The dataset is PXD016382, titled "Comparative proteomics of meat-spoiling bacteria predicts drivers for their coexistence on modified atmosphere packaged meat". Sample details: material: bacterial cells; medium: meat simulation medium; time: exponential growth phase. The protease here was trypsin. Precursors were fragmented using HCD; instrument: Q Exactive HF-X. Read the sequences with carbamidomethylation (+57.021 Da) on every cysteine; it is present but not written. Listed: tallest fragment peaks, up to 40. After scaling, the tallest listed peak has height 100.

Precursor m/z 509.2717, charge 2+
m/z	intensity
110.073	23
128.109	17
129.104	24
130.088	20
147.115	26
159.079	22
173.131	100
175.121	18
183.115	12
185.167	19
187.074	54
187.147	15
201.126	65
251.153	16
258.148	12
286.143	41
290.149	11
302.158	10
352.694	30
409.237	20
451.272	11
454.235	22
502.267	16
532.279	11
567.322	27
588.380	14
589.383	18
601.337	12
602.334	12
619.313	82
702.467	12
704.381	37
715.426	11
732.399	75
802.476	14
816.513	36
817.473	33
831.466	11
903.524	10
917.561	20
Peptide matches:
1. DAVISIEDR - 0.99
Modified residues: none
Molecular formula: C42H72N12O17
Theoretical neutral mass: 1016.5138 Da
Error: +14.7 ppm
Matched intensity: 32%
Bond coverage: 6 of 8
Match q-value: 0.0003
Stretches of unproven order: D1-A2, I6-E7
Annotated peaks:
110.073	23	unknown
128.109	17	unknown
129.104	24	unknown
130.088	20	unknown
147.115	26	unknown
159.079	22	a(2)
173.131	100	unknown
175.121	18	y(1)
183.115	12	unknown
185.167	19	unknown
187.074	54	b(2)
187.147	15	unknown
201.126	65	unknown
251.153	16	unknown
258.148	12	a(3)
286.143	41	b(3)
290.149	11	y(2)
302.158	10	unknown
352.694	30	unknown
409.237	20	unknown
451.272	11	unknown
454.235	22	unknown
502.267	16	unknown
532.279	11	y(4)
567.322	27	unknown
588.380	14	unknown
589.383	18	unknown
601.337	12	unknown
602.334	12	unknown
619.313	82	y(5)
702.467	12	unknown
704.381	37	unknown
715.426	11	unknown
732.399	75	y(6)
802.476	14	unknown
816.513	36	unknown
817.473	33	unknown
831.466	11	y(7)
903.524	10	unknown
917.561	20	unknown